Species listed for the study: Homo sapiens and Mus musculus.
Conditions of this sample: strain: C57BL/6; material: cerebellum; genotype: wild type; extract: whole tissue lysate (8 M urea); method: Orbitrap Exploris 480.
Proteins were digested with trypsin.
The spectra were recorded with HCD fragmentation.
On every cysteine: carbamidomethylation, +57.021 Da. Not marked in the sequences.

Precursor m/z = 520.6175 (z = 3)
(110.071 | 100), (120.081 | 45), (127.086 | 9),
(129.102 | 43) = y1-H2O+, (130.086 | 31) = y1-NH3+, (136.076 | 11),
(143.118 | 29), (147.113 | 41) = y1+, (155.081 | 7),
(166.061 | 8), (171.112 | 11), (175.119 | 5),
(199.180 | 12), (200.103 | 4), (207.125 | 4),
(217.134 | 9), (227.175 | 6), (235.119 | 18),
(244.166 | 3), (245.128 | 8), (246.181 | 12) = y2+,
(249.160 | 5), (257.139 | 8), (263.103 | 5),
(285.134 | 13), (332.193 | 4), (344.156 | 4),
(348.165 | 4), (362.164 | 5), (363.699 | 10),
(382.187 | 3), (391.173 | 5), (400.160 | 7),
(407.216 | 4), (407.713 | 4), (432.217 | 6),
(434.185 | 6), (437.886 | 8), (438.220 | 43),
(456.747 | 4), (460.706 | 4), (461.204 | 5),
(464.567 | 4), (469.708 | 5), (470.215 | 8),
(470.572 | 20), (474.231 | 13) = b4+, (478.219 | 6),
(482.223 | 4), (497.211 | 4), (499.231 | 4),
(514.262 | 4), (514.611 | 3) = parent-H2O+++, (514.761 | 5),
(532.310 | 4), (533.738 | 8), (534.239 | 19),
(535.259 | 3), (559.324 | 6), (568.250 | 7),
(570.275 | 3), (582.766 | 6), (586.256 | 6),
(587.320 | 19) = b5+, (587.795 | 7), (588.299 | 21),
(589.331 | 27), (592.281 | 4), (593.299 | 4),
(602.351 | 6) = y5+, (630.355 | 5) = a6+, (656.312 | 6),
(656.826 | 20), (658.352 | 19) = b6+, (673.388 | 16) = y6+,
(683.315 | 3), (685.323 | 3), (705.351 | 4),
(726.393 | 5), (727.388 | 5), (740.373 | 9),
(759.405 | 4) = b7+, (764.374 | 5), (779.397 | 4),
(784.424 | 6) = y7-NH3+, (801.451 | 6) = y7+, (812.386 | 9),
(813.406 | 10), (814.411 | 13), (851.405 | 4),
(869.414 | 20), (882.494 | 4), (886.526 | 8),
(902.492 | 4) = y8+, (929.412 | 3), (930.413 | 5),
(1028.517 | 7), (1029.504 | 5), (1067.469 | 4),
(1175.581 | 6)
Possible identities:
  RTESIATQAENLVK, probability 0.99
Formula: C65H114N20O24; Intensity explained: 22%; From protein: Nesprin-1 (Syne1, Q6ZWR6); Location: 1386-1399; Species: Mus musculus